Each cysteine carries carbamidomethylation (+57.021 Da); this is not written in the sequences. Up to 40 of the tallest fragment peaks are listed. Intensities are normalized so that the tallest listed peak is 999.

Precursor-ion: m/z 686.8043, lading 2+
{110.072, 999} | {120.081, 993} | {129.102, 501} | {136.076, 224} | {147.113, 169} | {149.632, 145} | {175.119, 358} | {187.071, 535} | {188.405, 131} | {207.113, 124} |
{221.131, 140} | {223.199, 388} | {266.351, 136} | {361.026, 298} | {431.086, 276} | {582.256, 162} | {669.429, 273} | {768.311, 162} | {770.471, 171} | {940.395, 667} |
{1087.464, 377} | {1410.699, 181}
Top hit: EGVFTEQEYDR
Match confidence: 99%
Could also be: n/a
Modified residues: none
Elemental formula: C59H85N15O23
Theoretical neutral mass: 1371.5943 Da
Mass error: -0.2 ppm
Share of listed intensity explained: 45%
Bond coverage: 5 of 10
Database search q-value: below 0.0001
Source protein: Cysteine synthase (cysM2, A0A060HED8)
Observed mass: 1371.594 Da
Order not fixed by the main ion series: E1-G2, T5-Q7, E8-D10
Labelled peaks:
mz,ion
120.08,Imm-F
136.08,Imm-Y
175.12,y1
187.07,b2
582.26,y4
940.40,y7
1087.46,y8

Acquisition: Material from Nitrososphaera viennensis EN76 was analysed. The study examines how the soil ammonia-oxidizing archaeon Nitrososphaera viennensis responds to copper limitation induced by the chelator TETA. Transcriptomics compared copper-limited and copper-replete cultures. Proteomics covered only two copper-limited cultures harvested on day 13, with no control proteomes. Sample details: strain: EN76; material: cells; treatment: copper limitation (TETA chelator); time: 13 days; extract: TRIzol protein extract. Digestion protease: trypsin. Spectra from Q Exactive Plus. Charge deconvolution was applied to those fragments whose charge was readable.